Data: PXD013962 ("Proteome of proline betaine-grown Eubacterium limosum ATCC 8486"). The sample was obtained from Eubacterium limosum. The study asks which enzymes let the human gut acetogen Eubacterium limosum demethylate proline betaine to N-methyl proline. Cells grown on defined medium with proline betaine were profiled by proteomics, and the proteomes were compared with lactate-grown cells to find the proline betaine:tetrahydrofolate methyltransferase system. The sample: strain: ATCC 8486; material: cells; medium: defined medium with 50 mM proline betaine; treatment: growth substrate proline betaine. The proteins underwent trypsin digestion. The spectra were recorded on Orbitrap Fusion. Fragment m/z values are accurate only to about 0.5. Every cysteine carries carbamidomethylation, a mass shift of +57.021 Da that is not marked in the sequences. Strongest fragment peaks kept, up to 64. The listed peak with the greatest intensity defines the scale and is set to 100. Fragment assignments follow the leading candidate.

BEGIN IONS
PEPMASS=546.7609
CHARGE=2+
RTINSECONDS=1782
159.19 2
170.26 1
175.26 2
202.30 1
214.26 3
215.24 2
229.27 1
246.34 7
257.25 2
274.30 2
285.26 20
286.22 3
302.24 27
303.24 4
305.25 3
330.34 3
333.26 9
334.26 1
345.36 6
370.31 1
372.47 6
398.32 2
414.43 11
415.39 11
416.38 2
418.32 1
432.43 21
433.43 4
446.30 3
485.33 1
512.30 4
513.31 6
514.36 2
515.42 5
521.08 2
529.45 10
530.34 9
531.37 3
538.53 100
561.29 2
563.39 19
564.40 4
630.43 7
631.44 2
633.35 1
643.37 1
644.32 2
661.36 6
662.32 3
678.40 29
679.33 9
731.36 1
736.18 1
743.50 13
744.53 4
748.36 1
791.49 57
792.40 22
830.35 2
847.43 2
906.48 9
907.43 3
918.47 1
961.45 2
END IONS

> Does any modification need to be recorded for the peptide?
No, there is none to report.

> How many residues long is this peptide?
9 residues in total.

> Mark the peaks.
175.26 y1+ +R, 246.34 y2+ +A, 345.36 y3+ +V, 432.43 y4+ +S, 563.39 y5+ +M, 678.40 y6+ +D, 791.49 y7+ +L, 906.48 y8+ +D, 302.24 b2+ +WD, 530.34 b4+ +LD, 748.36 b6+ +MS, 847.43 b7+ +V, 918.47 b8+ +A, 414.43 y4-H2O+, 398.32 b3-NH3+, 512.30 b4-H2O+, 513.31 b4-NH3+, 433.43 y4+ isotope, 514.36 b4-NH3+ isotope, 531.37 b4+ isotope, 564.40 y5+ isotope, 679.33 y6+ isotope, 792.40 y7+ isotope, 907.43 y8+ isotope

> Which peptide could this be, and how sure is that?
WDLDMSVAR - 99%

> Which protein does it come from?
5-hydroxybenzimidazole synthase BzaA (bzaA, A0A0K1TPY7), residues 367 to 375; number of other genes with the same peptide: 3.

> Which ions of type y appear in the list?
y1, y2, y3, y4, y5, y6, y7 and y8.

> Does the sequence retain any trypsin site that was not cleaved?
Zero.

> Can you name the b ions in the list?
b2, b4, b6, b7 and b8.